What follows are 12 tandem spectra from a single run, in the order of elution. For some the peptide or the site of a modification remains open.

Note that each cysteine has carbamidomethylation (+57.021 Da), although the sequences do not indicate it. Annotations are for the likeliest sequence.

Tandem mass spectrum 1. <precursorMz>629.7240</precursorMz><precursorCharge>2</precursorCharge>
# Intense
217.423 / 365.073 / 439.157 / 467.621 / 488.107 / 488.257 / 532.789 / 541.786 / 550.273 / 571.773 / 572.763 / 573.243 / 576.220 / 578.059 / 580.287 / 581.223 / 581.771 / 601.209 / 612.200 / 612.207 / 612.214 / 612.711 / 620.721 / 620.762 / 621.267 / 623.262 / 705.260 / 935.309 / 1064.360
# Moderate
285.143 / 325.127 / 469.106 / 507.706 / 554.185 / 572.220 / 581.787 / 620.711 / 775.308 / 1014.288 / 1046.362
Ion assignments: 439.157: b4; 554.185: b5; 601.209: y9^2+; 620.721: prec-H2O^2+; 705.260: y5; 935.309: y7; 1046.362: y8-H2O; 1064.360: y8
Proposed peptides:
1. GHEDDSY[+79.9663]EAR | 99%

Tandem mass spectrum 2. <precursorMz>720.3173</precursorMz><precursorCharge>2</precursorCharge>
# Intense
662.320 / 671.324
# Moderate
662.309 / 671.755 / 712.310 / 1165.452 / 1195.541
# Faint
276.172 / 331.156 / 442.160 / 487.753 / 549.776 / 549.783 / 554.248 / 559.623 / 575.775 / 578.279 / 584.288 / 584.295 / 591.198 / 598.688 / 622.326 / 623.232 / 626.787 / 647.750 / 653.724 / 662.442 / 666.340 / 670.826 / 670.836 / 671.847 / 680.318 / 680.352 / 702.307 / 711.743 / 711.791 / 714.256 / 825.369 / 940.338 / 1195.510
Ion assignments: 549.783: y9^2+; 584.295: y10-H3PO4^2+; 671.324: prec-H3PO4^2+; 711.791: prec-NH3^2+; 714.256: b6; 940.338: b8; 1165.452: b10; 1195.541: b11-H3PO4
Proposed peptides:
1. SSS[+79.9663]SERPEPQQK | 65%
2. S[+79.9663]SSSERPEPQQK | 15%
3. SS[+79.9663]SSERPEPQQK | 10%
4. SSSS[+79.9663]ERPEPQQK | 5%

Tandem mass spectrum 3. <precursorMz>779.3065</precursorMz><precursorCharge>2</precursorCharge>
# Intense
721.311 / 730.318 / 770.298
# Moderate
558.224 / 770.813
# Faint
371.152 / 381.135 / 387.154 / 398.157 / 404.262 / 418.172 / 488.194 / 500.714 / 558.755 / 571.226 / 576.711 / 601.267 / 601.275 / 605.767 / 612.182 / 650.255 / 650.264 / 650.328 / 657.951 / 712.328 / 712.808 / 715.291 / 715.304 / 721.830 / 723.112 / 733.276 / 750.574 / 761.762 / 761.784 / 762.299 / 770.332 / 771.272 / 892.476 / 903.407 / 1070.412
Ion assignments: 404.262: y3; 488.194: b5; 571.226: y10^2+; 601.275: y12-H3PO4^2+; 650.264: y12^2+; 730.318: prec-H3PO4^2+; 770.298: prec-H2O^2+; 903.407: y8; 1070.412: y9
Proposed peptides:
1. EESAAS[+79.9663]GGAAY[+79.9663]TKR | 85%
2. none of these | 15%

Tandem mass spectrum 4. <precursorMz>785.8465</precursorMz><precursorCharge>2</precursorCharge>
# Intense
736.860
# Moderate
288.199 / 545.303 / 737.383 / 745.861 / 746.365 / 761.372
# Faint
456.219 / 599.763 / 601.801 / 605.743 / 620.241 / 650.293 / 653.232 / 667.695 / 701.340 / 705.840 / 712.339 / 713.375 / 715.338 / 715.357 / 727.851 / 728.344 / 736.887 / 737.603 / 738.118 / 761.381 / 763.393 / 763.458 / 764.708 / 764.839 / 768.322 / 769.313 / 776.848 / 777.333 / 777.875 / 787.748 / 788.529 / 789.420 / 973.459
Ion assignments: 288.199: y2; 545.303: y4; 599.763: y9^2+; 650.293: y10^2+; 701.340: y12-H3PO4^2+; 712.339: b7-H3PO4; 736.860: prec-H3PO4^2+; 761.381: y6; 776.848: prec-H2O^2+; 777.333: prec-NH3^2+
Proposed peptides:
1. AAETRNS[+79.9663]SEQELR | 90%
2. AAET[+79.9663]RNSSEQELR | 5%

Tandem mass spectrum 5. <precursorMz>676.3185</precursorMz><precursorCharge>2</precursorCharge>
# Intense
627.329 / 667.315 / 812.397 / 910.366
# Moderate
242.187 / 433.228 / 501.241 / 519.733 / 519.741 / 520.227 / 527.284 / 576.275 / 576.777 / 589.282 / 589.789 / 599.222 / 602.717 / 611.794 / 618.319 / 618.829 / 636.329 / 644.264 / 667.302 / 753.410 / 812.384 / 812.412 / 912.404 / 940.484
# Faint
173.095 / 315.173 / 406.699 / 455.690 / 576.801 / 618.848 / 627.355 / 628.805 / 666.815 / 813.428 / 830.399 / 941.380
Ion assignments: 173.095: a2; 242.187: int LK; 406.699: y8-H3PO4^2+; 455.690: y8^2+; 501.241: y5-H3PO4; 519.733: y9^2+; 527.284: y10-H3PO4^2+; 576.275: y10^2+; 599.222: y5; 611.794: y11^2+; 627.329: prec-H3PO4^2+; 667.315: prec-H2O^2+; 753.410: b7; 812.384: y8-H3PO4; 910.366: y8; 940.484: y9-H3PO4
Proposed peptides:
1. EALKPVDS[+79.9663]GEAR | 90%

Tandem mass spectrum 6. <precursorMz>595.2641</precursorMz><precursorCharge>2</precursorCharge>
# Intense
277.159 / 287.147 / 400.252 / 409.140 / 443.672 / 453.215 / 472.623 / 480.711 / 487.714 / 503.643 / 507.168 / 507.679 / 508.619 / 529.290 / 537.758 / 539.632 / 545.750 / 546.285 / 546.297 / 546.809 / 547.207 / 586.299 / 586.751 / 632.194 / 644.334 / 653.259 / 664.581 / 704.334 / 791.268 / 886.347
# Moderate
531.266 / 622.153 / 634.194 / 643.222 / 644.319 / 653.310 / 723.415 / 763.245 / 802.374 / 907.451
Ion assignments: 287.147: b2-NH3; 443.672: y6^2+; 529.290: b4; 586.751: prec-NH3^2+; 643.222: y4-H2O; 644.319: b5; 886.347: y6
Proposed peptides:
1. FRPQDY[+79.9663]QR | 90%

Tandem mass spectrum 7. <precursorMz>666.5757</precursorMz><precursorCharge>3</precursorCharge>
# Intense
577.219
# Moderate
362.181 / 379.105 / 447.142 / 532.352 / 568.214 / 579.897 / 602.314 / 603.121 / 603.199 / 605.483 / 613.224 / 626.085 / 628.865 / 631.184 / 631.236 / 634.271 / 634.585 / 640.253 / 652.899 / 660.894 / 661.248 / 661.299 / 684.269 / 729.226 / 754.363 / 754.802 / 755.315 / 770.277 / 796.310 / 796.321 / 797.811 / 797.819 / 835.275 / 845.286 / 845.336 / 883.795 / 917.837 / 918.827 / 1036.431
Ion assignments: 379.105: a2; 568.214: y8-H2O^2+; 577.219: y8^2+; 603.199: a4; 631.184: b4; 631.236: b9-H2O^2+; 640.253: b9^2+; 660.894: prec-NH3^3+; 684.269: y10^2+; 796.310: y12^2+; 845.286: b6; 883.795: b12^2+; 917.837: y13^2+
Proposed peptides:
1. YY[+79.9663]SHVDYRDY[+79.9663]DEGR | 65%
2. Y[+79.9663]YSHVDYRDY[+79.9663]DEGR | 15%
3. YY[+79.9663]SHVDY[+79.9663]RDYDEGR | 10%
4. none of these | 10%

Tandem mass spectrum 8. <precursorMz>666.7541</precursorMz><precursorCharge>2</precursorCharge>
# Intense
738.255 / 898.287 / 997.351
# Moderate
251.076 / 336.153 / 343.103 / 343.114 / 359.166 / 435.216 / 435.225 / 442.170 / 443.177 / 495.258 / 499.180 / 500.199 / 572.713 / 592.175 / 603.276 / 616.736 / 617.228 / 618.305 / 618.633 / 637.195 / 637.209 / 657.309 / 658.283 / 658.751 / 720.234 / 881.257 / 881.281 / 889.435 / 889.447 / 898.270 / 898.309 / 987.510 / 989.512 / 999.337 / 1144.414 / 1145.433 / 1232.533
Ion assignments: 336.153: b3; 435.225: b4; 499.180: y7^2+; 572.713: y8^2+; 637.209: y4; 720.234: y5-H2O; 738.255: y5; 881.257: y6-NH3; 898.287: y6; 997.351: y7; 1144.414: y8
Proposed peptides:
1. TSFVCTY[+79.9663]CSK | 99%

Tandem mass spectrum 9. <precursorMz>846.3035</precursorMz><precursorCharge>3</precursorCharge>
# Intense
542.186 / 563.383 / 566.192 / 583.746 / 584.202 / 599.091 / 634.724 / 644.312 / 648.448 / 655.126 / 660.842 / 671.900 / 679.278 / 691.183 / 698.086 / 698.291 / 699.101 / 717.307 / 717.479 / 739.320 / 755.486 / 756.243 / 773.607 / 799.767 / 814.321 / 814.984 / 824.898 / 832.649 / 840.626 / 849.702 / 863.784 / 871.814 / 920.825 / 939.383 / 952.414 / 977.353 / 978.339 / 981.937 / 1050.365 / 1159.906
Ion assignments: 566.192: b5-H2O; 584.202: b5; 634.724: y13^2+; 679.278: b6-H2O; 756.243: y14^2+; 773.607: y21^3+; 799.767: y15^2+; 840.626: prec-NH3^3+; 863.784: y16^2+; 871.814: y17-H3PO4^2+; 920.825: y17^2+; 939.383: b8; 977.353: y18^2+; 1050.365: y19-NH3^2+; 1159.906: y21^2+
Proposed peptides:
1. SMDSYLNQSY[+79.9663]GMDNHS[+79.9663]GGGGGSR | 70%
2. SMDSYLNQSY[+79.9663]GMDNHSGGGGGS[+79.9663]R | 15%
3. SMDSYLNQSYGMDNHS[+79.9663]GGGGGS[+79.9663]R | 5%

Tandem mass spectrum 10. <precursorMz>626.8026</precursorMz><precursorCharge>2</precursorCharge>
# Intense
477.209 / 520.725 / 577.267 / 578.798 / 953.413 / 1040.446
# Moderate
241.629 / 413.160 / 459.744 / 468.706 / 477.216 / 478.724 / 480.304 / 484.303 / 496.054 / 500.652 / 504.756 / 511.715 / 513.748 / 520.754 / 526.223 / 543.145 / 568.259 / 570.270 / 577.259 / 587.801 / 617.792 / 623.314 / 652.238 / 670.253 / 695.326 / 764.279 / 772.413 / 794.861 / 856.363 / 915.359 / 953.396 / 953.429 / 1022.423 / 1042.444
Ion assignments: 477.209: y7^2+; 511.715: y8-H2O^2+; 520.725: y8^2+; 543.145: int SPY[+79.9663]D; 568.259: y9-H2O^2+; 577.267: y9^2+; 617.792: prec-H2O^2+; 856.363: y6; 953.413: y7; 1022.423: y8-H2O; 1040.446: y8
Proposed peptides:
1. VLSPY[+79.9663]DLTHK | 90%

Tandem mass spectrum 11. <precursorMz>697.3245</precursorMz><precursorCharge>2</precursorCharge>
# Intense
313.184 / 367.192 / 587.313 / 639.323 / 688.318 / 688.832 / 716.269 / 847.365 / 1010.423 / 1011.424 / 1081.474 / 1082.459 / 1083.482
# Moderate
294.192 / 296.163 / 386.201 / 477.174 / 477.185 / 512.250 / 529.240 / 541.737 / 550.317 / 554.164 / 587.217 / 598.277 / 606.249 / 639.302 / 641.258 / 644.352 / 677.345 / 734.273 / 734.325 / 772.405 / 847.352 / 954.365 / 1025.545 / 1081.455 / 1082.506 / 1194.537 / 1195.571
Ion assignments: 296.163: b3-NH3; 313.184: b3; 367.192: b4-NH3; 477.174: y3; 587.217: y4-H2O; 688.318: prec-H2O^2+; 716.269: y5-H2O; 734.273: y5; 847.365: y6; 1010.423: y7; 1011.424: y7 13C; 1081.455: y8; 1194.537: y9
Proposed peptides:
1. QALAYLEQSY[+79.9663]K | 99%

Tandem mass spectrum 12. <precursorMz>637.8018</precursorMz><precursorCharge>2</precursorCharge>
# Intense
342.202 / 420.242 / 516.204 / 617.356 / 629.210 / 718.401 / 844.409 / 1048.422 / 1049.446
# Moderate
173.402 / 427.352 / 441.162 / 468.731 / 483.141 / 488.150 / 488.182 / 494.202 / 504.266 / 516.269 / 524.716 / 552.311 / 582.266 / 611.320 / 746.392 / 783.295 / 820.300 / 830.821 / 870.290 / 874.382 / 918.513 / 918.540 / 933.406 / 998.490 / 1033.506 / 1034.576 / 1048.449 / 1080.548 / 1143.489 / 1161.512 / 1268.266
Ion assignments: 342.202: b3; 516.204: y8-NH3^2+; 524.716: y8^2+; 820.300: y6; 933.406: y7; 1048.422: y8; 1143.489: y9-H2O; 1161.512: y9
Proposed peptides:
1. LLDLY[+79.9663]ESVDK | 85%
2. none of these | 15%

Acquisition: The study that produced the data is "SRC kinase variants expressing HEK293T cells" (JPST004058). Sampled organism(s): Homo sapiens. The sample: strain: HEK293T; material: cell lysate; extract: TiO2 phosphopeptide enrichment. The enzyme used for digestion was trypsin.